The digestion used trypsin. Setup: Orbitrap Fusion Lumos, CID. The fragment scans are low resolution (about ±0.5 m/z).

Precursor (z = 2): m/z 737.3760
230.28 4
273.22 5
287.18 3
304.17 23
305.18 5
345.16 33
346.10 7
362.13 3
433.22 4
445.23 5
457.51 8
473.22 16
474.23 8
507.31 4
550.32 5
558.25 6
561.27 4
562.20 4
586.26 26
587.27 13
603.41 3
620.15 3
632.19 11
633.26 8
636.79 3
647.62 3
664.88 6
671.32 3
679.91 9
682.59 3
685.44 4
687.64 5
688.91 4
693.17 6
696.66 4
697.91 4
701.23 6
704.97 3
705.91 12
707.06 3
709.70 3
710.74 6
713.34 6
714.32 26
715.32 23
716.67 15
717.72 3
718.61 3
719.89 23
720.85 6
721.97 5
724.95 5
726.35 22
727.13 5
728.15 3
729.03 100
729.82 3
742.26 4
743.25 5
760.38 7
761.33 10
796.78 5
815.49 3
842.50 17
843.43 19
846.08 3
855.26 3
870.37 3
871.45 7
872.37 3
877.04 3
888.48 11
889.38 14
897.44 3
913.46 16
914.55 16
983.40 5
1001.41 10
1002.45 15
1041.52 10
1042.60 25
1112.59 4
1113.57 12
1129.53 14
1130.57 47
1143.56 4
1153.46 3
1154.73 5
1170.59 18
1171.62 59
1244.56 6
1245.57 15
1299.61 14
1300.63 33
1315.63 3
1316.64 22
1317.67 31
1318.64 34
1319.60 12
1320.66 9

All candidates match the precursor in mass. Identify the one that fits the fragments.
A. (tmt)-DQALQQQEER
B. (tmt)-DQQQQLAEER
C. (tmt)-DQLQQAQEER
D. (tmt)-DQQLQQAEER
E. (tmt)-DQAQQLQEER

C ((tmt)-DQLQQAQEER). Per candidate, the matched b and y ions number 12 for A, 10 for B, 17 for C, 13 for D and 11 for E.

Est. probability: 99%
Peak identities: 287.18 y2-NH3; 304.17 y2; 345.16 b1; 433.22 y3; 445.23 a2; 473.22 b2; 558.25 a3; 561.27 y4; 586.26 b3; 587.27 b3 M+1; 632.19 y5; 714.32 b4; 742.26 y6-H2O; 760.38 y6; 842.50 b5; 870.37 y7-H2O; 871.45 y7-NH3; 872.37 y7-NH3 M+1; 888.48 y7; 913.46 b6; 983.40 y8-H2O; 1001.41 y8; 1041.52 b7; 1112.59 y9-NH3; 1129.53 y9; 1153.46 b8-NH3; 1170.59 b8; 1299.61 b9